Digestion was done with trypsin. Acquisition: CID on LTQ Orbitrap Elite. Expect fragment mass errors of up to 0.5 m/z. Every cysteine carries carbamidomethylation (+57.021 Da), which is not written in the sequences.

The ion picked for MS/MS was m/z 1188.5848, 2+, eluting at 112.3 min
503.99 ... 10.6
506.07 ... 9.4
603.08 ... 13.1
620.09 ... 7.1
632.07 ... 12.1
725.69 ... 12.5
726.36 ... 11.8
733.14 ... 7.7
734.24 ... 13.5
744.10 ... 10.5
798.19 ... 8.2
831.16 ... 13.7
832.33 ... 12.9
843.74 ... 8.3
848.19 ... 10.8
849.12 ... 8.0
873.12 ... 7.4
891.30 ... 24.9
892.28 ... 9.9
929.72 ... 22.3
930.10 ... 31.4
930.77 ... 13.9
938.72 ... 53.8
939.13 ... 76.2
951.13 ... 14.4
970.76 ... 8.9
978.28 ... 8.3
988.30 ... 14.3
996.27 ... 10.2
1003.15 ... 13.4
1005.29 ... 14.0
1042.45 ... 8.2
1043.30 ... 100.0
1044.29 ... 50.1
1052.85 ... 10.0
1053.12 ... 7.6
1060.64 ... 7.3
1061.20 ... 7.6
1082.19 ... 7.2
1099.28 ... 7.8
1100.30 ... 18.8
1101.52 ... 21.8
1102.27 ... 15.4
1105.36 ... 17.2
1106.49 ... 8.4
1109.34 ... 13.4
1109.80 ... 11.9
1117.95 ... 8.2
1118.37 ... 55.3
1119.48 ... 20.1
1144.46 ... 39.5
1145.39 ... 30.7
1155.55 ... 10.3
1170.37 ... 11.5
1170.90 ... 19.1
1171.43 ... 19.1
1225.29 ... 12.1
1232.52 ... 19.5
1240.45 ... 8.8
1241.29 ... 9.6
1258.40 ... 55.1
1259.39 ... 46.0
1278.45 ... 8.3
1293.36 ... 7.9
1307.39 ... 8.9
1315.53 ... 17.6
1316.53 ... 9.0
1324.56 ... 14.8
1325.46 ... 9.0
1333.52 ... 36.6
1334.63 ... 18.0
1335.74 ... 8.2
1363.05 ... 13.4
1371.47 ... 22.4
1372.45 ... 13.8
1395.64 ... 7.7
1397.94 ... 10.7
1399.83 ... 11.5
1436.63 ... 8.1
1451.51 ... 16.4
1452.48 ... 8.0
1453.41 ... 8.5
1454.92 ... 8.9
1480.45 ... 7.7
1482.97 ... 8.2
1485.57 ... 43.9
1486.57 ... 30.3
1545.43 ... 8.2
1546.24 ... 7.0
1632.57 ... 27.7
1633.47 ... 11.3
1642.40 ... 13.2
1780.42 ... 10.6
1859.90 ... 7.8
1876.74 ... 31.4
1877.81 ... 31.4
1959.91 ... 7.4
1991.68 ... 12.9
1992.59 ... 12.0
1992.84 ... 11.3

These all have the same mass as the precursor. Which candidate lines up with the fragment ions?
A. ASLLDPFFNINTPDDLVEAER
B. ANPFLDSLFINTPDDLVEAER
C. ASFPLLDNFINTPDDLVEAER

Answer: A
Per candidate, the matched b and y ions number 22 for A, 12 for B and 16 for C.

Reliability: 99%
Interpreted peaks: 503.99 y4 | 603.08 y5 | 831.16 y7 | 1043.30 y9 | 1144.46 y10 | 1258.40 y11 | 1371.47 y12 | 1485.57 y13 | 1632.57 y14 | 1876.74 y16 | 939.13 y16(2+) | 1991.68 y17 | 996.27 y17(2+) | 1052.85 y18(2+) | 744.10 b7 | 891.30 b8 | 1005.29 b9 | 1118.37 b10 | 1232.52 b11 | 1333.52 b12 | 1240.45 y11-18 | 988.30 b9-17 | 1315.53 b12-18 | 892.28 b8 isotope | 1044.29 y9 isotope | 1119.48 b10 isotope | 1145.39 y10 isotope | 1259.39 y11 isotope | 1334.63 b12 isotope | 1372.45 y12 isotope | 1486.57 y13 isotope | 1633.47 y14 isotope | 1877.81 y16 isotope | 1992.59 y17 isotope